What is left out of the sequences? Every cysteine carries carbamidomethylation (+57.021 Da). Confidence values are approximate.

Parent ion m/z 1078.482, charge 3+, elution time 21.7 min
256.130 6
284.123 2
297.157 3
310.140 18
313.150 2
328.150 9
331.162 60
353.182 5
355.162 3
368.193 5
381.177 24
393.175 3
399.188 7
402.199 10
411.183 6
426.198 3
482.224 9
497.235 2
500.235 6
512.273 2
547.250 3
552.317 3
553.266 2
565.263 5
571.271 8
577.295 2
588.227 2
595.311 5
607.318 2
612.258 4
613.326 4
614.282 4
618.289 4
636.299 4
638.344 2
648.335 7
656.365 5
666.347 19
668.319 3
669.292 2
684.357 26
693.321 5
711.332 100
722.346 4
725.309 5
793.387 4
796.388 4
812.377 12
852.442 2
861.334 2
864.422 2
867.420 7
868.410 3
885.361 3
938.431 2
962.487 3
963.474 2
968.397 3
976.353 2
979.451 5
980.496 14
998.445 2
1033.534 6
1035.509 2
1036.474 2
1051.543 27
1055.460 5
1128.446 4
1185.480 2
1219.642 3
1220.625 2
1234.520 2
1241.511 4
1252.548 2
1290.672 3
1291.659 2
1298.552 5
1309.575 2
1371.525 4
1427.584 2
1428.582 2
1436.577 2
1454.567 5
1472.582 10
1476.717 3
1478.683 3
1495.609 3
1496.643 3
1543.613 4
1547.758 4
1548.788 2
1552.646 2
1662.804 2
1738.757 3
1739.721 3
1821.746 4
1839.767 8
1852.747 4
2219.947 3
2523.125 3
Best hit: ALPETTAPAQAPAADAADGSEGGEGGETPPDAPSAG
Estimated confidence: 0.99
Modifications: none
Bond coverage: 21 of 35
Measured neutral mass: 3232.424 Da
Residues the ladder does not order: A1-T5, P8-A9, P12-A13, D15-A16, G19-S20, G23-E24, G26-E27, P30-D31, P33-G36
Peak labels: 331.16 (y4+) | 402.20 (y5+) | 614.28 (y7+) | 711.33 (y8+) | 812.38 (y9+) | 998.45 (y11+) | 1055.46 (y12+) | 1241.51 (y14+) | 1298.55 (y15+) | 1427.58 (y16+) | 512.27 (b5+) | 613.33 (b6+) | 684.36 (b7+) | 852.44 (b9+) | 980.50 (b10+) | 1051.54 (b11+) | 1219.64 (b13+) | 1290.67 (b14+) | 1476.72 (b16+) | 1547.76 (b17+) | 1662.80 (b18+) | 2523.13 (b28+) | 313.15 (y4-H2O+) | 693.32 (y8-H2O+) | 1496.64 (y17-H2O+) | 1739.72 (y20-H2O+) | 595.31 (b6-H2O+) | 666.35 (b7-H2O+) | 962.49 (b10-H2O+) | 963.47 (b10-NH3+) | 1033.53 (b11-H2O+) | 656.37 (a7+) | 256.13 (APS internal) | 284.12 (PDA internal) | 297.16 (PAQ internal) | 310.14 (PPD internal) | 328.15 (PET internal) | 355.16 (PAAD internal) | 368.19 (APAQ internal) | 381.18 (PPDA internal) | 426.20 (PAADA internal) | 497.24 (PAADAA internal) | 500.24 (PETTA internal) | 565.26 (PPDAPS internal) | 1428.58 (y16+ isotope)

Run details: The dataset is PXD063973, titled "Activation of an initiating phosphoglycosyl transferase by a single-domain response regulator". The sample derives from Myxococcus xanthus DK 1622. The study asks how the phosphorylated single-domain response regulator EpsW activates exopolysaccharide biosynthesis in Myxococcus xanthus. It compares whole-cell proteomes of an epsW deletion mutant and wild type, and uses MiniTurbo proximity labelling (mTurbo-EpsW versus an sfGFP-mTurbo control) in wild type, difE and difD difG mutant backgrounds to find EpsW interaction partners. Experimental condition: strain: DK1622 background; material: cells. Peptides were generated by digestion with trypsin. Fragmentation was carried out by HCD, with Orbitrap Exploris 480 as the instrument.